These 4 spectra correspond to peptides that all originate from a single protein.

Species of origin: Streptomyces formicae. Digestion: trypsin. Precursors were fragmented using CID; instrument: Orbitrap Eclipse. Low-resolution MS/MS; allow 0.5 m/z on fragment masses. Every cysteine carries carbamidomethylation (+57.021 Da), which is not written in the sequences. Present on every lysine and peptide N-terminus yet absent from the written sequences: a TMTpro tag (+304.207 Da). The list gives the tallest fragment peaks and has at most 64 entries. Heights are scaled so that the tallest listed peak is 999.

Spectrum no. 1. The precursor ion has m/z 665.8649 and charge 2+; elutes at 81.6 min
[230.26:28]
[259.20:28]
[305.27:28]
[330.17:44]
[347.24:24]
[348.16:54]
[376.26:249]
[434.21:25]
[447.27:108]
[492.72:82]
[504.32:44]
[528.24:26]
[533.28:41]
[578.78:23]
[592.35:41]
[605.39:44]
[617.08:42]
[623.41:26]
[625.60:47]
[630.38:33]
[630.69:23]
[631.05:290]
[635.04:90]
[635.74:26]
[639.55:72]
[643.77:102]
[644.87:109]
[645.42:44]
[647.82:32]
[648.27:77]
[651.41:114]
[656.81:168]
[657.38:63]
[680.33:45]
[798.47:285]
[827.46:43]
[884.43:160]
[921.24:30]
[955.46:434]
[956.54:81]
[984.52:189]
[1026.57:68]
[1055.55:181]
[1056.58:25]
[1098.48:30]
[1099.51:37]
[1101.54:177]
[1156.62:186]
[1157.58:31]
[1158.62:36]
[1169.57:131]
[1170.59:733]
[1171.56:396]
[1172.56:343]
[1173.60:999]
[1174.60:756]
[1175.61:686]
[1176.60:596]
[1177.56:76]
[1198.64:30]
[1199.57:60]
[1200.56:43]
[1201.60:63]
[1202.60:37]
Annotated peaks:
259.20,y2-NH3
330.17,y3-NH3
347.24,y3
348.16,a1
376.26,b1
447.27,b2
504.32,b3
533.28,y4
623.41,a4
651.41,b4
656.81,p-H2O^2
680.33,y5
798.47,b5
827.46,y6
884.43,y7
955.46,y8
956.54,y8 13C
984.52,b6
1055.55,b7
1056.58,b7 13C
1156.62,b8
1157.58,b8 13C
Sequence: AAGFFWATR 99%

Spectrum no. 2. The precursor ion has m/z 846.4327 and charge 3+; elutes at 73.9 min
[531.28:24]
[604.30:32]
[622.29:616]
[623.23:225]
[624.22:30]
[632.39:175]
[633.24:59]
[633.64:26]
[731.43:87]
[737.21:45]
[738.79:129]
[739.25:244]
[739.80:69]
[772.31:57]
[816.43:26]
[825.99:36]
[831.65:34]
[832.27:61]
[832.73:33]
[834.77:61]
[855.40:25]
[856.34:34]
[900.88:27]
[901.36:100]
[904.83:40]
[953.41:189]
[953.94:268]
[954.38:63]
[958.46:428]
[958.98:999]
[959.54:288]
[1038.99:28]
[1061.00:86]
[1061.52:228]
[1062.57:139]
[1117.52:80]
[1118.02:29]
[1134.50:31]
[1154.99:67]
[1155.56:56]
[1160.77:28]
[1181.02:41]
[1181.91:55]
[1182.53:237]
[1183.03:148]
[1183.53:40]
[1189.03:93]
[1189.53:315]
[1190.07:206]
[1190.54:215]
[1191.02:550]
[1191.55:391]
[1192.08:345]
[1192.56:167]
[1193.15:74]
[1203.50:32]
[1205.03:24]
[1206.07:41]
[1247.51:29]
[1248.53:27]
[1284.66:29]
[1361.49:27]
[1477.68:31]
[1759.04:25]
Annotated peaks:
622.29,y5
623.23,y5 13C
632.39,b3
633.24,b3 13C
731.43,b4
737.21,y6
739.25,y12^2
901.36,b13^2
953.94,y16^2
958.98,b14^2
1061.52,b7
1062.57,b7 13C
1117.52,b17^2
1160.77,b8
1182.53,b18^2
1247.51,y10-NH3
1248.53,y10-NH3 13C
Sequence: LVDVSQDVIIREEDCGTER 99%

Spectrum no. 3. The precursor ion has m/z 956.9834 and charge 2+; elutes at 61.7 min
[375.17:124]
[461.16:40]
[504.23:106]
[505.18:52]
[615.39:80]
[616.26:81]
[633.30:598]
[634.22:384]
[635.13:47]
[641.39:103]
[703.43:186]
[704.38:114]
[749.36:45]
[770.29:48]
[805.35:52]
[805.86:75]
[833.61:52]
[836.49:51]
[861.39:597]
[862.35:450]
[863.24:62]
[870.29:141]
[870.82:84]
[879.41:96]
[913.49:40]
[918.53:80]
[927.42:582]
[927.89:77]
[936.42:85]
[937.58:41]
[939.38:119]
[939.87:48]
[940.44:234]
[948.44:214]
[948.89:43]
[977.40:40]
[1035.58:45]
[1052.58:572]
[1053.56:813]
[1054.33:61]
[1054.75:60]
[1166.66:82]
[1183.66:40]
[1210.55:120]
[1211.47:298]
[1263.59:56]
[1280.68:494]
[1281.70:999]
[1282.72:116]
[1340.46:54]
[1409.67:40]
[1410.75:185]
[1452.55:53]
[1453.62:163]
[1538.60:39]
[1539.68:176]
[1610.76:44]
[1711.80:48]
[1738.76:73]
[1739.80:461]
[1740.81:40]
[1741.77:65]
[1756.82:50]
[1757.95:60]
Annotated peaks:
375.17,y3
461.16,b1
504.23,y4
616.26,y5-NH3
633.30,y5
703.43,b3
861.39,y7
937.58,b5
1035.58,b6-NH3
1052.58,b6
1210.55,y10
1263.59,b8-NH3
1280.68,b8
1409.67,b9
1452.55,y12
1738.76,b12
Sequence: RLESFDLDEEAER 99%

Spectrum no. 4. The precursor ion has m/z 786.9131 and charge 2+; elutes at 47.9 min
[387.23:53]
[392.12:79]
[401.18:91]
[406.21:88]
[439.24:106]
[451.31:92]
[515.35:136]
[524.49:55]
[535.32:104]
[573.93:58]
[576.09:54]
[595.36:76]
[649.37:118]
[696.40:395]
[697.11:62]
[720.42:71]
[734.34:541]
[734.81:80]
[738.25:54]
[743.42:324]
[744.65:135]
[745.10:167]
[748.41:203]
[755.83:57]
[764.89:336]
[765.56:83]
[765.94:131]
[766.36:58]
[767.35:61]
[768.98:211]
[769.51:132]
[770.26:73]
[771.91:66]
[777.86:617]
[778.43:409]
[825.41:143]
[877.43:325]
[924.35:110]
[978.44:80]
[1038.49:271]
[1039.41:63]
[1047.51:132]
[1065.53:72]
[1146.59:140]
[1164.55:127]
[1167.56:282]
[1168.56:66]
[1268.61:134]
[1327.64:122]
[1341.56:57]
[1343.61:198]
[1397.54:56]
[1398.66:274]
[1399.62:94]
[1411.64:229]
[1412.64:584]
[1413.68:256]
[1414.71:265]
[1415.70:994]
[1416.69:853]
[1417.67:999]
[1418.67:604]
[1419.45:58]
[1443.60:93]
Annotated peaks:
392.12,y3-NH3
406.21,b1
535.32,b2
595.36,y5
649.37,b3
696.40,y6
720.42,a4
748.41,b4
777.86,p-H2O^2
825.41,y7
877.43,b5
924.35,y8
978.44,b6
1038.49,y9
1039.41,y9 13C
1047.51,b7-H2O
1065.53,b7
1146.59,b8-H2O
1164.55,b8
1167.56,y10
1168.56,y10 13C
1327.64,b9
1398.66,b10
1399.62,b10 13C
Sequence: TENVETSVYAR 99%

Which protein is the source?
DNA-directed RNA polymerase subunit beta' (rpoC, A0A291QEE4).

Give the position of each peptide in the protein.
RLESFDLDEEAER (264-276), AAGFFWATR (713-721), LVDVSQDVIIREEDCGTER (872-890), TENVETSVYAR (908-918).

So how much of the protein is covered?
A total of 52 of 1299 residues (4%).